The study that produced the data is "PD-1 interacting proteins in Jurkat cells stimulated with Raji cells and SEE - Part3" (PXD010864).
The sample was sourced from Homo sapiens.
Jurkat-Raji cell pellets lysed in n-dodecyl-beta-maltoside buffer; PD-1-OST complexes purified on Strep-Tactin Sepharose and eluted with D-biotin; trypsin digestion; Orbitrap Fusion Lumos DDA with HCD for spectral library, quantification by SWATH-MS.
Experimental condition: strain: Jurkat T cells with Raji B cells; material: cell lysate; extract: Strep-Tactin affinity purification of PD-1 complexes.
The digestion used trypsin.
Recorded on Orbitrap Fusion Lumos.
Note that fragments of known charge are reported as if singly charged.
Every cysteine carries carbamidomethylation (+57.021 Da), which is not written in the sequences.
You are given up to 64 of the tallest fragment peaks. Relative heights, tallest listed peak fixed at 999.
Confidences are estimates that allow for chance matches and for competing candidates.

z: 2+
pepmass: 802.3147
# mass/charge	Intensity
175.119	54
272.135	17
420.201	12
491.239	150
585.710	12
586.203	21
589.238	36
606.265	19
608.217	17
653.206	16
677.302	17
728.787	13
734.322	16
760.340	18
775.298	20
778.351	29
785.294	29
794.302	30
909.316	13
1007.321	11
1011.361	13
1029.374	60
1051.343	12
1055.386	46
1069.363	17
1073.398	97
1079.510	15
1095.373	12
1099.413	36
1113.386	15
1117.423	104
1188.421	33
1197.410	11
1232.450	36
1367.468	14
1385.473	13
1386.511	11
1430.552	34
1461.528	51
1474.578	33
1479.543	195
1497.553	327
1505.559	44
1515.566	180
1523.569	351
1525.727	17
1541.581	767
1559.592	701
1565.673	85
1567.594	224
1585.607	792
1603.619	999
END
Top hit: ELEDATETADAMNR with a calcium ion in place of two protons (+37.947 Da); the site is not settled
Match confidence: 0.40
Competing matches: another sequence or form, probability 0.60
Precursor neutral mass: 1602.615 Da
What each peak is:
mz,ion
175.119,y1
272.135,y2-NH3
420.201,y3
491.239,y4
589.238,y5-NH3
606.265,y5
608.217,y11-NH3²⁺
677.302,y6
728.787,y13-H2O²⁺
760.340,y7-H2O
778.351,y7
909.316,b8-H2O
1095.373,b10-H2O
1099.413,y10-H2O
1113.386,b10
1117.423,y10
1232.450,y11
1474.578,y13
1603.619,precursor